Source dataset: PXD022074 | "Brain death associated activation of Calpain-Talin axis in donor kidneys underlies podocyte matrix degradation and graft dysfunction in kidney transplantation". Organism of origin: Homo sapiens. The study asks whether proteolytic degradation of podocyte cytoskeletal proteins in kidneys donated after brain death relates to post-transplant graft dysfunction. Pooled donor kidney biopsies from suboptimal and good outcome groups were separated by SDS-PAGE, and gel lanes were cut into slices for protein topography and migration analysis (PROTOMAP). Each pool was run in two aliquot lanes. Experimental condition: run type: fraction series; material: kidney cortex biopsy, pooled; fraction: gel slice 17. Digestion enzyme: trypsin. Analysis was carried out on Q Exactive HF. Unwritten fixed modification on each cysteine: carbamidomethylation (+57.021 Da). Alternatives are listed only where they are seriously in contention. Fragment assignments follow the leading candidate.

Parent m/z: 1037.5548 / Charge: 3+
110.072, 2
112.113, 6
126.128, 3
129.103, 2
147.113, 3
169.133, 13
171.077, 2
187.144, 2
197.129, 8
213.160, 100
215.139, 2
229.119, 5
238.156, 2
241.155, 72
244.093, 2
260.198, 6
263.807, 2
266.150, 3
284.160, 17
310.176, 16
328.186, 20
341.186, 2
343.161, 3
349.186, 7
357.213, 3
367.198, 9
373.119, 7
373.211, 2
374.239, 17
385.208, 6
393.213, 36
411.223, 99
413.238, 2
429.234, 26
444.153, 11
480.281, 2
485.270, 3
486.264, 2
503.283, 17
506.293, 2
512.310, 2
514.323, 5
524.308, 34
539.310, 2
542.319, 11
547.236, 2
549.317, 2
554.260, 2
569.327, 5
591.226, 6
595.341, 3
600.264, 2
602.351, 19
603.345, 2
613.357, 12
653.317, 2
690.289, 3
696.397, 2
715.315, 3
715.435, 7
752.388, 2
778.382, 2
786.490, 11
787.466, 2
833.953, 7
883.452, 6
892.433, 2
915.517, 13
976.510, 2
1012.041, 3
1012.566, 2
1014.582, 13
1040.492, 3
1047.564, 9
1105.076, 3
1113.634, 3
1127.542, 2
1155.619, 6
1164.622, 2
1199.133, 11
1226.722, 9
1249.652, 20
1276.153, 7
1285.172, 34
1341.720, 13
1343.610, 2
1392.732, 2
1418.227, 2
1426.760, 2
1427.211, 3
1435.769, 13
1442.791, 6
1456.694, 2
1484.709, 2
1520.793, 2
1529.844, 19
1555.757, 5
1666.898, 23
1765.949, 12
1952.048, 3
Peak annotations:
| m/z | ion |
|---|---|
| 147.11 | y1 |
| 260.20 | y2 |
| 374.24 | y3 |
| 503.28 | y4 |
| 602.35 | y5 |
| 715.44 | y6 |
| 915.52 | y8 |
| 1014.58 | y9 |
| 1226.72 | y11 |
| 1442.79 | y13 |
| 1529.84 | y14 |
| 1666.90 | y15 |
| 833.95 | y15++ |
| 1765.95 | y16 |
| 1952.05 | y18 |
| 1047.56 | y20++ |
| 1105.08 | y21++ |
| 1155.62 | y22++ |
| 1199.13 | y23++ |
| 1249.65 | y24++ |
| 1285.17 | y25++ |
| 1341.72 | y26++ |
| 1435.77 | y28++ |
| 241.16 | b2 |
| 328.19 | b3 |
| 429.23 | b4 |
| 542.32 | b5 |
| 613.36 | b6 |
| 129.10 | y1-H2O |
| 357.21 | y3-NH3 |
| 485.27 | y4-H2O |
| 486.26 | y4-NH3 |
| 1276.15 | y25-H2O++ |
| 310.18 | b3-H2O |
| 411.22 | b4-H2O |
| 524.31 | b5-H2O |
| 595.34 | b6-H2O |
| 696.40 | b7-H2O |
| 1426.76 | b15-H2O |
| 213.16 | a2 |
| 514.32 | a5 |
| 187.14 | internal TI-CO |
| 197.13 | internal TI-H2O |
| 215.14 | internal TI |
| 229.12 | internal DL |
| 244.09 | internal EN |
| 343.16 | internal VEN |
| 373.21 | internal STIA |
| 413.24 | internal VEAI |
| 110.07 | H immonium |
Best candidate: (+26.02)-TLSTIATSTDAASVVHSTDLVVEAIVENLK
ID confidence: 0.75
Other contenders: none of these (0.25)